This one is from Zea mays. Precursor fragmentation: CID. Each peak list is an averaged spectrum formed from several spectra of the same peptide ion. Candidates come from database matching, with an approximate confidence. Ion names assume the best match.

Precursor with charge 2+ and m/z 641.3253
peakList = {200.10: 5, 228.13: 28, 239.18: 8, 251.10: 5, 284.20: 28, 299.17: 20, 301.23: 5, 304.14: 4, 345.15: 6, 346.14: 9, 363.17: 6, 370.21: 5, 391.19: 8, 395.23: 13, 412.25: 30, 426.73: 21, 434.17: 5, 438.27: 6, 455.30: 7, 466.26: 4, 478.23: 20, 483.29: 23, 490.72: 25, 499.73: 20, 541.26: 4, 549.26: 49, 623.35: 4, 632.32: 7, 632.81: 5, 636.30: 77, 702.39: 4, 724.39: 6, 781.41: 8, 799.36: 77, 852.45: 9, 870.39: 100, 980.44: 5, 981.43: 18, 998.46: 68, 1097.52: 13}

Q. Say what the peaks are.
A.
m/z 391.19: y3+
m/z 478.23: y4+
m/z 549.26: y5+
m/z 636.30: y6+
m/z 799.36: y7+
m/z 870.39: y8+
m/z 998.46: y9+
m/z 499.73: y9++
m/z 1097.52: y10+
m/z 284.20: b3+
m/z 412.25: b4+
m/z 483.29: b5+
m/z 980.44: y9-H2O+
m/z 981.43: y9-NH3+
m/z 490.72: y9-H2O++
m/z 395.23: b4-NH3+
m/z 466.26: b5-NH3+
m/z 455.30: a5+
m/z 632.32: parent-H2O++
m/z 632.81: parent-NH3++
m/z 200.10: int QA
m/z 228.13: int VQ
m/z 251.10: int YS
m/z 299.17: int VQA
m/z 363.17: int QAY

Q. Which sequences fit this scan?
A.
* ALVQAYSASSER: secure

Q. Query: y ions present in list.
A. y3, y4, y5, y6, y7, y8, y9 and y10.

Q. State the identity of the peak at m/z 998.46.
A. Ion: y9+. m/z: 998.46. Corresponds to the last 9 residues (QAYSASSER), charge 1+.